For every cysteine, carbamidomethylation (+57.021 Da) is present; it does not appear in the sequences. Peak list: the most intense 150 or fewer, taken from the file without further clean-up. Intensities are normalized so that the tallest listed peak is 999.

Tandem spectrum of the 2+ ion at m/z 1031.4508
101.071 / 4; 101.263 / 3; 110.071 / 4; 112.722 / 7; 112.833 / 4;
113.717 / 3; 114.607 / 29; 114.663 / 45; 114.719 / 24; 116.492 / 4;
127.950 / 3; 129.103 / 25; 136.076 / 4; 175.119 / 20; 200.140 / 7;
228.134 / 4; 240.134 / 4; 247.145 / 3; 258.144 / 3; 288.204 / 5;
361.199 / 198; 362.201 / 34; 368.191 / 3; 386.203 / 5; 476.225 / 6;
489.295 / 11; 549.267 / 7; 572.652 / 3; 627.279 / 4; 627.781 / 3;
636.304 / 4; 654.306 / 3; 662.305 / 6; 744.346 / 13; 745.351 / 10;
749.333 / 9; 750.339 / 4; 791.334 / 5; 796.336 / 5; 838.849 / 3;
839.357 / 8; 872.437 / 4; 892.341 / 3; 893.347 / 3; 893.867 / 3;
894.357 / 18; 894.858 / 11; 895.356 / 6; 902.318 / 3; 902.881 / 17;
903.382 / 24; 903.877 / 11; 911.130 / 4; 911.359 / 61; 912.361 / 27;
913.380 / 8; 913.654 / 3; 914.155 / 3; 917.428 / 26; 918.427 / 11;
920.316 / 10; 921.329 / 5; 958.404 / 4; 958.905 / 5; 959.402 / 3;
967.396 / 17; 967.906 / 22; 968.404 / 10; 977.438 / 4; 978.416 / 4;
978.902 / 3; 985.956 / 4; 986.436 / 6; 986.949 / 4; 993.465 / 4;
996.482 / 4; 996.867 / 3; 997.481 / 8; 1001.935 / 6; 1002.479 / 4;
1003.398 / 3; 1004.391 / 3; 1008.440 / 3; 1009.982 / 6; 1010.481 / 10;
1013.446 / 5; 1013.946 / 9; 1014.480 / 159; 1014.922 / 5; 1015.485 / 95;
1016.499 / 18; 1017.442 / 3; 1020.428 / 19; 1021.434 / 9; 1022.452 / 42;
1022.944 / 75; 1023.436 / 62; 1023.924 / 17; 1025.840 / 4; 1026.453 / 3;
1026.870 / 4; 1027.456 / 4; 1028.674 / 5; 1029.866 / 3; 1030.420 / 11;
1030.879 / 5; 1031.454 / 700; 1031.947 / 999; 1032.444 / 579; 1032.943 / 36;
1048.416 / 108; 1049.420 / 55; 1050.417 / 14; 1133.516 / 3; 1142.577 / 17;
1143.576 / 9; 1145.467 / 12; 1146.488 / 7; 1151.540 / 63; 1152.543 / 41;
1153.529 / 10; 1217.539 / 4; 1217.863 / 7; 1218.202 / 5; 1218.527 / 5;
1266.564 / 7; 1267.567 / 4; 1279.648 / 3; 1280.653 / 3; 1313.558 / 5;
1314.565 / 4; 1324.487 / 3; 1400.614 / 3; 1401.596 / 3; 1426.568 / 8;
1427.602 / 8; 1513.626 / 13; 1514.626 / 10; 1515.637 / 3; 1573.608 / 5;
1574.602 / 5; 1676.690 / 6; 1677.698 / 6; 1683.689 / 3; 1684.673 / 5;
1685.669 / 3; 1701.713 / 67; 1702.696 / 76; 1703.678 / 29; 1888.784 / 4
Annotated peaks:
y1 175.119
y2 361.199
y3 476.225
y4 662.305
y5 749.333
y7 917.428
y8 1014.480
y9 1151.540
y10 1266.564
y12 1513.626
y13 1676.690
y13²⁺ 838.849
y14²⁺ 902.881
y15²⁺ 967.396
b2 258.144
b3 386.203
b4 549.267
b5 636.304
b6 796.336
b7 911.359
b8 1048.416
b9 1145.467
b11 1313.558
b14 1701.713
y14-H2O²⁺ 893.867
y14-NH3²⁺ 894.357
y15-H2O²⁺ 958.404
b2-H2O 240.134
b3-H2O 368.191
b14-H2O 1683.689
b14-NH3 1684.673
a8 1020.428
precursor-H2O²⁺ 1022.452
precursor-NH3²⁺ 1022.944
precursor²⁺ 1031.454
immonium Q 101.071
immonium H 110.071
immonium Y 136.076
y2 iso1 362.201
y5 iso1 750.339
y14-NH3²⁺ iso1 894.858
y14-NH3²⁺ iso2 895.356
y14²⁺ iso1 903.382
y14²⁺ iso2 903.877
b7 iso1 912.361
y7 iso1 918.427
y15-H2O²⁺ iso1 958.905
y15-H2O²⁺ iso2 959.402
y15²⁺ iso1 967.906
y15²⁺ iso2 968.404
y8 iso1 1015.485
a8 iso1 1021.434
precursor²⁺ iso1 1031.947
precursor²⁺ iso2 1032.444
precursor²⁺ iso3 1032.943
b8 iso1 1049.420
b8 iso2 1050.417
y9 iso1 1152.543
y10 iso1 1267.567
b11 iso1 1314.565
y12 iso1 1514.626
y12 iso2 1515.637
y13 iso1 1677.698
b14-NH3 iso1 1685.669
Possible peptides:
1) KEQYSCDHPPASWDWR, 99%
Chemical formula: C91H124N26O28S; Share of listed intensity explained: 84%; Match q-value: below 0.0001; Neutral mass: 2060.887 Da

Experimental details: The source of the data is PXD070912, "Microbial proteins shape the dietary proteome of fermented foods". Sample conditions: material: tempeh; extract: SDS lysate, S-Trap tryptic peptides. Peptides were generated by digestion with trypsin. Spectra were recorded on Orbitrap Exploris 480 using HCD fragmentation.